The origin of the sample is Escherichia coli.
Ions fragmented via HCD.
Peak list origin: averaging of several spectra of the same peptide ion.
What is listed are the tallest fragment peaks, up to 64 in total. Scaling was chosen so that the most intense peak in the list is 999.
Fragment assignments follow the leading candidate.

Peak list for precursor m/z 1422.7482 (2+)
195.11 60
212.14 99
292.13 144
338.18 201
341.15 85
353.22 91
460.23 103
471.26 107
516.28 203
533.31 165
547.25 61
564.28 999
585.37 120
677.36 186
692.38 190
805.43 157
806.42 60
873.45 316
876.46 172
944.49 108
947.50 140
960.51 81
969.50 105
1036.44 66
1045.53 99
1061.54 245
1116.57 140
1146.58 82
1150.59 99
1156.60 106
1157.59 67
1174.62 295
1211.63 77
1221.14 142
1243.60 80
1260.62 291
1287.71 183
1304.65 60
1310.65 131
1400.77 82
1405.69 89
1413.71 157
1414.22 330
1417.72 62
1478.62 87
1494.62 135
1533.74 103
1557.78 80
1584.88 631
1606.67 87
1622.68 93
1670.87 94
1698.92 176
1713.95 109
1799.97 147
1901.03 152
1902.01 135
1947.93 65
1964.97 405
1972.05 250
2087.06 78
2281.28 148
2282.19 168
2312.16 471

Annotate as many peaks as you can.
338.18 y(2) +YR; 564.28 y(4) +PE; 677.36 y(5) +I; 805.43 y(6) +Q; 876.46 y(7) +A; 947.50 y(8) +A; 1061.54 y(9) +N; 1174.62 y(10) +L; 1287.71 y(11) +I; 1584.88 y(14) +PSL; 1698.92 y(15) +N; 1799.97 y(16) +T; 1901.03 y(17) +T; 1972.05 y(18) +A; 2087.06 y(19) +D; 1156.60 y(21)++ +PQ; 533.31 b(4); 873.45 b(7) +PQD; 944.49 b(8) +A; 1045.53 b(9) +T; 1146.58 b(10) +T; 1260.62 b(11) +N; 1557.78 b(14) +PSL; 1670.87 b(15) +I; 547.25 y(4)-NH3; 1157.59 y(10)-NH3; 1211.63 y(22)-H2O++; 516.28 b(4)-NH3; 1243.60 b(11)-NH3; 292.13 internal-YQ; 341.15 internal-PQD; 806.42 y(6) iso1; 1902.01 y(17) iso1

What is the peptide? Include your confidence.
KLYQPQDATTNPSLILNAAQIPEYR
Estimated confidence: 99%
Competing matches: none found